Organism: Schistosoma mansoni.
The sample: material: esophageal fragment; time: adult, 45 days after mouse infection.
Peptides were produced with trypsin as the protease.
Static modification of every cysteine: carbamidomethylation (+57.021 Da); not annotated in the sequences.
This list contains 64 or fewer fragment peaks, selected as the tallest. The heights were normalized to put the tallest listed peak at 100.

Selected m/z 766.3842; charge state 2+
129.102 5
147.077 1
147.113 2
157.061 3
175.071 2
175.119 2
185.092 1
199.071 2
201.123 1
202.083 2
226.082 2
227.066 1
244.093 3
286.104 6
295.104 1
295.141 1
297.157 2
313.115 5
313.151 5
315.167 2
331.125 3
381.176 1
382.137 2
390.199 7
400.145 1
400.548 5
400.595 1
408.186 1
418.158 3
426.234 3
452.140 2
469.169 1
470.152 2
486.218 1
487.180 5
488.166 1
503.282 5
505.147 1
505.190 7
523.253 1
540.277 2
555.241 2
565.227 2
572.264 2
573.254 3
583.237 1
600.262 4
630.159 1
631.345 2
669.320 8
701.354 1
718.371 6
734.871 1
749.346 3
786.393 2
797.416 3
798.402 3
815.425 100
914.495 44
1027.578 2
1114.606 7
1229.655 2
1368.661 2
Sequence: SSENSIVPSQLNEK, 0.99
Chemical formula: C63H106N18O26
Error: +0.8 ppm
Share of listed intensity explained: 84%
Bonds covered: 10 of 13
Source protein: BCL domain-containing protein (A0A5K4EZG3)
Residues: 105-118
Taxon: Schistosoma mansoni
Neutral mass: 1530.754 Da
Residues the ladder does not order: E3-N4, N12-E13
Interpreted peaks: y1-H2O (129.102); a2 (147.077); y1 (147.113); b2-H2O (157.061); b2 (175.071); internal-PS (185.092); internal-SI (201.123); internal-NS (202.083); internal-EN-H2O (226.082); internal-EN (244.093); b3-H2O (286.104); internal-PSQ-H2O (295.141); internal-NSI-H2O (297.157); internal-SEN-H2O (313.115); internal-PSQ (313.151); internal-NSI (315.167); internal-SEN (331.125); y3 (390.199); b4-H2O (400.145); b4 (418.158); internal-PSQL (426.234); b5-H2O (487.180); b5-NH3 (488.166); y4 (503.282); b5 (505.190); internal-PSQLN (540.277); b6-H2O (600.262); y5 (631.345); internal-PSQLNE (669.320); y6-NH3 (701.354); y6 (718.371); y7-H2O (797.416); y7-NH3 (798.402); y7 (815.425); y8 (914.495); y9 (1027.578); y10 (1114.606)